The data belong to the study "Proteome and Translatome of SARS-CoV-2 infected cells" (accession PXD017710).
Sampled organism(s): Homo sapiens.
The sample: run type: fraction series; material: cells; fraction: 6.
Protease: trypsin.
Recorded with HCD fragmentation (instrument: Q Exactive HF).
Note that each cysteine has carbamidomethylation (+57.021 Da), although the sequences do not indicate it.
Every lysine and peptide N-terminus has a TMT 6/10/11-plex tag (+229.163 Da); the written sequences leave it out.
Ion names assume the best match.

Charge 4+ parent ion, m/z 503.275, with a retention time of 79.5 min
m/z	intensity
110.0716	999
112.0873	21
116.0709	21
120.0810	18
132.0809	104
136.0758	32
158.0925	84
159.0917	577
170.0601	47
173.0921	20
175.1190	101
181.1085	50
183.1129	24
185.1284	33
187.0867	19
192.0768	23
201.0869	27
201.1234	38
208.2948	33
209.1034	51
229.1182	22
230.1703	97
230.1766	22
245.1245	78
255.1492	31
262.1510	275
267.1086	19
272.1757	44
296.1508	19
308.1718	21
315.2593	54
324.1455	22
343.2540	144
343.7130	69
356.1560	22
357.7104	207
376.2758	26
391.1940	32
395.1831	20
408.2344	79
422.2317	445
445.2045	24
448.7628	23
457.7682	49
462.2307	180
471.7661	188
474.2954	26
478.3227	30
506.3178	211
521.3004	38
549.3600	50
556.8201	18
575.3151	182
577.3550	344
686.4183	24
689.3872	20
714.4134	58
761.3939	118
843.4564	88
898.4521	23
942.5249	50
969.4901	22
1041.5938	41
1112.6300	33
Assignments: 175.1190 = y1, 262.1510 = y2, 391.1940 = y3, 462.2307 = y4, 575.3151 = y5, 761.3939 = y6, 898.4521 = y7, 969.4901 = y8, 343.2540 = b1, 506.3178 = b2, 577.3550 = b3, 714.4134 = b4, 357.7104 = b4²⁺, 843.4564 = b5, 422.2317 = b5²⁺, 942.5249 = b6, 471.7661 = b6²⁺, 1041.5938 = b7, 521.3004 = b7²⁺, 1112.6300 = b8, 556.8201 = b8²⁺, 158.0925 = y1-NH3, 245.1245 = y2-NH3, 445.2045 = y4-NH3, 315.2593 = a1, 478.3227 = a2, 549.3600 = a3, 686.4183 = a4, 173.0921 = internal AE-CO, 181.1085 = internal AH-CO, 185.1284 = internal IA, 201.0869 = internal AE, 201.1234 = internal EV-CO, 209.1034 = internal AH, 229.1182 = internal EV, 267.1086 = internal HE, 296.1508 = internal HW-CO, 308.1718 = internal VAH, 324.1455 = internal HW, 395.1831 = internal AHW, 110.0716 = Imm-H, 112.0873 = Imm-R-NH3, 136.0758 = Imm-Y, 159.0917 = Imm-W, 230.1703 = tag ion
Ranked matches: {"LYAHEVVAHWIAESR": "99%"}
PTMs: only the fixed ones
Theoretical neutral mass: 2009.0686 Da
Backbone bonds with an ion: 14 of 14
Taxon: Homo sapiens
Observed mass: 2009.071 Da
Order taken from the database: none